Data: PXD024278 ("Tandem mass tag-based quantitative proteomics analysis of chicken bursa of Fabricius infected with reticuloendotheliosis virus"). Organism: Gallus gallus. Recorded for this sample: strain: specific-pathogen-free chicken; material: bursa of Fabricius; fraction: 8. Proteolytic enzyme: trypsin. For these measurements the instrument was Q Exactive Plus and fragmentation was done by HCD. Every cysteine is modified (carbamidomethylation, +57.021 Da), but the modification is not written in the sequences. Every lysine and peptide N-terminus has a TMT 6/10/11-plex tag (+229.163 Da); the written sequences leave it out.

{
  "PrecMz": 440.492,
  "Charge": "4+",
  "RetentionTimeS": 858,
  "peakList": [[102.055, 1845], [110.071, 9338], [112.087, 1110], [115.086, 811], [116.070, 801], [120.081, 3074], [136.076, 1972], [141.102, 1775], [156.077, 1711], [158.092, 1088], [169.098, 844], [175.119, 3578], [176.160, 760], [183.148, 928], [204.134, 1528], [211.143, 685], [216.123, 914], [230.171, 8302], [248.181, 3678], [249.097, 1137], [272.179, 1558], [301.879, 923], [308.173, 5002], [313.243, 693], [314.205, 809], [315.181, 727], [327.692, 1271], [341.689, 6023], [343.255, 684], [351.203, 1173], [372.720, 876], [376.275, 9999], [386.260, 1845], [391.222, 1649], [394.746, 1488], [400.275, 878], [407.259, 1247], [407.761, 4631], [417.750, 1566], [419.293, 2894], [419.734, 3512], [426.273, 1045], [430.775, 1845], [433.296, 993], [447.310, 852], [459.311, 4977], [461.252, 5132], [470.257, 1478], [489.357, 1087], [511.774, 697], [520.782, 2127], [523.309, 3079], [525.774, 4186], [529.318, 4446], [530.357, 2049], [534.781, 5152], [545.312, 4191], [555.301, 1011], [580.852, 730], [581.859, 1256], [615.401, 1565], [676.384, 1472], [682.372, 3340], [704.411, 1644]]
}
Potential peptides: {"LSDHVGTEPAM[+15.9949]K": 0.99}
Chemical formula: C70[13C]8H129N17[15N]2O24S | Calculated mass: 1757.9388 Da | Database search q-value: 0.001 | Precursor neutral mass: 1757.939 Da | Order taken from the database: S2-D3, P9-A10
Fragment ions:
376.28	y(1)
110.07	imm H
230.17	whole tag
341.69	b(4) 2+
534.78	b(8) 2+
461.25	y(6) 2+
459.31	y(2)-CH4SO
545.31	b(3)
525.77	b(8)-H2O 2+
419.73	b(6) 2+
682.37	b(4)
523.31	y(2)
102.06	imm E
391.22	b(5) 2+
470.26	b(7) 2+
343.26	b(1)